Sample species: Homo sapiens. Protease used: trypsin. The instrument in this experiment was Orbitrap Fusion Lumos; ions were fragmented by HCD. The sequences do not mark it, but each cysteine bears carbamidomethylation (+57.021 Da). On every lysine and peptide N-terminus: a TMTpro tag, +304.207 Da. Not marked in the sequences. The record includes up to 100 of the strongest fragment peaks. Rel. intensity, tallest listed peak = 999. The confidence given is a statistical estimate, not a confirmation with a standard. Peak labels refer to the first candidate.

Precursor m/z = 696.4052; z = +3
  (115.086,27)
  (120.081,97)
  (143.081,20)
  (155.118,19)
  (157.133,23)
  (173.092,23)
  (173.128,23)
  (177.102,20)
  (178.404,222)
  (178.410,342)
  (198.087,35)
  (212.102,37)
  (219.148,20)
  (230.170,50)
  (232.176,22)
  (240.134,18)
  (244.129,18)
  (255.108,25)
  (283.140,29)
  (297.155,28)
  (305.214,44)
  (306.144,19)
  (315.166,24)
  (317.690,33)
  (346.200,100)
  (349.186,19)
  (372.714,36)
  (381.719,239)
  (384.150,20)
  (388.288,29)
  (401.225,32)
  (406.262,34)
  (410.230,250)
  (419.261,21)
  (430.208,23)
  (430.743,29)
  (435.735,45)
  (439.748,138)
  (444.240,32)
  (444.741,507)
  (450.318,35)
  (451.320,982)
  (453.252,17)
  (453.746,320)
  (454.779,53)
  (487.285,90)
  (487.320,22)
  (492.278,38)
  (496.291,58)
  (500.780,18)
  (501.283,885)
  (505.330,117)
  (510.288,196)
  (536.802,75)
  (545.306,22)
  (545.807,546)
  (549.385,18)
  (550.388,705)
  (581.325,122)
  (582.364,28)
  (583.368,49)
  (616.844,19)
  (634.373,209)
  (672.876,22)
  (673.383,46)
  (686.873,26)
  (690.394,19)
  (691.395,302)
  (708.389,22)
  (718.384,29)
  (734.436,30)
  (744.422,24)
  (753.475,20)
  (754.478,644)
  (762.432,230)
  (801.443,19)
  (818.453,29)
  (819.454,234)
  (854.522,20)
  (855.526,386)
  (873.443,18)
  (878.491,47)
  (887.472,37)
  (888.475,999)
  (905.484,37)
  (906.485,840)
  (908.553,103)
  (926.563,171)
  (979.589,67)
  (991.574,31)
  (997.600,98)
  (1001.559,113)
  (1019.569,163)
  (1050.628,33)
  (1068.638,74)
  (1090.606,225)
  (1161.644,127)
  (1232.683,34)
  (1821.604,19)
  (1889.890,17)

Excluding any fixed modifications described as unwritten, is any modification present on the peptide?
The answer is no.

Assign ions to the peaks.
451.320 is y1 +K, 550.388 is y2 +V, 754.478 is y4 +GF, 855.526 is y5 +T, 926.563 is y6 +A, 997.600 is y7 +A, 1068.638 is y8 +A, 406.262 is b1 +T, 505.330 is b2 +V, 634.373 is b3 +E, 691.395 is b4 +G, 762.432 is b5 +A, 819.454 is b6 +G, 906.485 is b7 +S, 1019.569 is b8 +I, 1090.606 is b9 +A, 1161.644 is b10 +A, 1232.683 is b11 +A, 419.261 is y5-H2O²⁺, 908.553 is y6-H2O, 454.779 is y6-H2O²⁺, 979.589 is y7-H2O, 1050.628 is y8-H2O, 582.364 is y9-H2O²⁺, 487.320 is b2-H2O, 673.383 is b4-H2O, 744.422 is b5-H2O, 801.443 is b6-H2O, 888.475 is b7-H2O, 1001.559 is b8-H2O, 734.436 is a5, 878.491 is a7, 991.574 is a8, 690.394 is p-H2O³⁺, 115.086 is int AA-CO, 143.081 is int AA, 173.092 is int AT, 244.129 is int AAT, 306.144 is int TGF, 315.166 is int AAAT, 120.081 is immonium F, 305.214 is tag ion

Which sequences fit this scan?
TVEGAGSIAAATGFVK
Posterior probability: 0.99
Runners-up: -

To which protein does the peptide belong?
Alpha-synuclein (SNCA, P37840), residues 81 to 96.

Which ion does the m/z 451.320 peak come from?
The peak at m/z 451.320 comes from y1, that is, the last residue (K), charge 1+.

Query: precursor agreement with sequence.
The m/z calculates to 696.4046, so the error is +0.9 ppm.